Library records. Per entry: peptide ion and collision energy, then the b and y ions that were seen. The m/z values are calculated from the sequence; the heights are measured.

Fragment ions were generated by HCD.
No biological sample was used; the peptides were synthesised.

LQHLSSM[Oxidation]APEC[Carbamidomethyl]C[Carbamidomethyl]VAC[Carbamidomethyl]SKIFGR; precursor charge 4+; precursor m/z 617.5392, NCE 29
	[1486.6599,1] [y12]
	[1357.6173,2] [y11]
	[1197.5867,3] [y10]
	[1037.5560,5] [y9]
	[938.4877,17] [y8]
	[884.4294,28] [b8]
	[867.4506,12] [y7]
	[827.8785,11] [y14 2+]
	[813.3923,16] [b7]
	[792.3600,100] [y13 2+]
	[785.3551,2] [y20 3+]
	[743.8336,24] [y12 2+]
	[742.6689,2] [y19 3+]
	[707.4199,8] [y6]
	[679.3123,43] [y11 2+]
	[666.3569,6] [b6]
	[620.3879,3] [y5]
	[599.2970,18] [y10 2+]
	[579.3250,6] [b5]
	[552.2548,8] [y14 3+]
	[528.5757,87] [y13 3+]
	[519.2817,7] [y9 2+]
	[492.2929,17] [y4]
	[491.2448,2] [b9 2+]
	[469.7475,7] [y8 2+]
	[453.2106,3] [y11 3+]
	[442.7184,8] [b8 2+]
	[434.2289,4] [y7 2+]
	[407.1998,15] [b7 2+]
	[379.2088,20] [y3]
	[354.2136,1] [y6 2+]
	[242.1499,4] [b2]
	[232.1404,4] [y2]
	[175.1190,5] [y1]

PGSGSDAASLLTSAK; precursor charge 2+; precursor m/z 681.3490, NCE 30
	[1264.6379,77] [y14]
	[1207.6165,51] [y13]
	[1120.5845,33] [y12]
	[1063.5630,30] [y11]
	[976.5309,39] [y10]
	[956.4683,14] [b11]
	[861.5040,77] [y9]
	[843.3843,23] [b10]
	[790.4669,63] [y8]
	[730.3002,14] [b9]
	[719.4298,58] [y7]
	[643.2682,21] [b8]
	[632.8226,5] [y14 2+]
	[632.3978,20] [y6]
	[572.2311,15] [b7]
	[519.3137,43] [y5]
	[501.1940,67] [b6]
	[406.2296,76] [y4]
	[386.1670,25] [b5]
	[305.1819,57] [y3]
	[299.1350,27] [b4]
	[242.1135,63] [b3]
	[218.1499,39] [y2]
	[155.0815,100] [b2]
	[147.1128,57] [y1]

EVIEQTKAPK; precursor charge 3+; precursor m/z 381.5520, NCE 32
	[801.4465,49] [y7]
	[672.4039,47] [y6]
	[544.3453,58] [y5]
	[457.7689,28] [y8 2+]
	[443.2976,20] [y4]
	[401.2269,37] [y7 2+]
	[336.7056,10] [y6 2+]
	[315.2027,65] [y3]
	[272.6763,6] [y5 2+]
	[244.1656,100] [y2]
	[229.1183,6] [b2]
	[147.1128,38] [y1]